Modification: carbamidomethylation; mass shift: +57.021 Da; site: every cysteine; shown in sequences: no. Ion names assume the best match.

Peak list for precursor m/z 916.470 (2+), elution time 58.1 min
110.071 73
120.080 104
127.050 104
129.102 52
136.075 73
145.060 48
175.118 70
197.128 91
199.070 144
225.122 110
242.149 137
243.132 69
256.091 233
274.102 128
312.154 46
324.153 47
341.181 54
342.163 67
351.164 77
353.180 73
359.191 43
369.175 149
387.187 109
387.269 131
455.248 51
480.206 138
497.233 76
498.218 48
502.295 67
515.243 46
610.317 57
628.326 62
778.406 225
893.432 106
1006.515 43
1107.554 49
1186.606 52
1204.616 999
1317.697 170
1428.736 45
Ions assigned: 175.12 is y1 +R, 387.27 is y3 +VL, 502.30 is y4 +D, 778.41 is y6 +FE, 893.43 is y7 +D, 1006.52 is y8 +L, 1107.55 is y9 +T, 1204.62 is y10 +P, 1317.70 is y11 +L, 145.06 is b2 +GS, 274.10 is b3 +E, 387.19 is b4 +L, 515.24 is b5 +Q, 628.33 is b6 +L, 1186.61 is y10-H2O, 1428.74 is y12-NH3, 127.05 is b2-H2O, 256.09 is b3-H2O, 369.18 is b4-H2O, 497.23 is b5-H2O, 498.22 is b5-NH3, 610.32 is b6-H2O, 359.19 is a4, 225.12 is int(EL-H2O), 242.15 is int(LQ), 243.13 is int(EL), 120.08 is immonium F
Sequences that fit:
#1 GSELQLPTLDFEDVLR (prob. 0.99)
Modified residues: none; Molecular formula: C81H130N20O28; Theoretical neutral mass: 1830.9363 Da; Species: Homo sapiens; Observed mass: 1830.925 Da; Residues the ladder does not order: G1-S2, F11-E12, V14-L15

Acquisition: Source organism: Homo sapiens. The spectra were recorded with HCD fragmentation.